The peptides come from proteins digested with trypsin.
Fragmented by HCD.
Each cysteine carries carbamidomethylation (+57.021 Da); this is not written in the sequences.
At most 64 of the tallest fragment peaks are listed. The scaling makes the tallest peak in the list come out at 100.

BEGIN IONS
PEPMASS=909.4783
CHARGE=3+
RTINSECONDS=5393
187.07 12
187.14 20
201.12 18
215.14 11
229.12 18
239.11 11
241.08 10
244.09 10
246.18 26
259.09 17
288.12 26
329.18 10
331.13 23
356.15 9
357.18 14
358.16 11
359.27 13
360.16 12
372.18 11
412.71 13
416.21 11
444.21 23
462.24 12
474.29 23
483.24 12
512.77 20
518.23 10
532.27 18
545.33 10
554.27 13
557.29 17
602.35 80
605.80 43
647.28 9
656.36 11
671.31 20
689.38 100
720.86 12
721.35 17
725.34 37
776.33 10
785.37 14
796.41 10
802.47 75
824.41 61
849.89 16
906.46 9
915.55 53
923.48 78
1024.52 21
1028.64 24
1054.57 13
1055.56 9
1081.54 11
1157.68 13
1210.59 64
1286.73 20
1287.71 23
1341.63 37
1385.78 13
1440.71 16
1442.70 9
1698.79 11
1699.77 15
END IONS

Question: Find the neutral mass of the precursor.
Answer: A neutral mass of 2725.413 Da follows from (m/z − 1.00728) × 3.

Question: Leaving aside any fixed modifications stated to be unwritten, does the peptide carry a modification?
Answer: No reportable modification.

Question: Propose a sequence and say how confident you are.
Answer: HTIMAGNVVTGEMVEELILSGADIVK
ID confidence: very strong, 99%

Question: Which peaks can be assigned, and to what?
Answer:
mz,ion
187.07,int GE
187.14,int TI-CO
201.12,int VT
215.14,int TI
229.12,int VE
239.11,b2
241.08,int EE-H2O
244.09,int GAD
246.18,y2
259.09,int EE
288.12,int TGE
329.18,int LSGA
331.13,int SGAD
357.18,int GADI
358.16,int VEE
359.27,y3
360.16,int EMV
372.18,int EEL
412.71,b8++
462.24,b9++
474.29,y4
483.24,b4
512.77,b10++
532.27,b11-H2O++
545.33,y5
554.27,b5
602.35,y6
605.80,b12++
671.31,b13++
689.38,y7
720.86,b14++
725.34,b7
785.37,b15++
796.41,a8
802.47,y8
824.41,b8
849.89,b16++
906.46,b9-NH3
915.55,y9
923.48,b9
1024.52,b10
1028.64,y10
1081.54,b11
1157.68,y11
1210.59,b12
1286.73,y12
1341.63,b13
1385.78,y13
1440.71,b14
1698.79,b16

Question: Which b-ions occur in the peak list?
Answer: b2, b4, b5, b7, b8, b9, b10, b11, b12, b13, b14, b15 and b16.

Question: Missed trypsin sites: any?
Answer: No, none.

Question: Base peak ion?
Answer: The ion y7 gives the peak at m/z 689.38; it corresponds to the last 7 residues (SGADIVK), charge 1+.

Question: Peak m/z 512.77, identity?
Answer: At m/z 512.77 the ion is b10++, which denotes the first 10 residues (HTIMAGNVVT), charge 2+.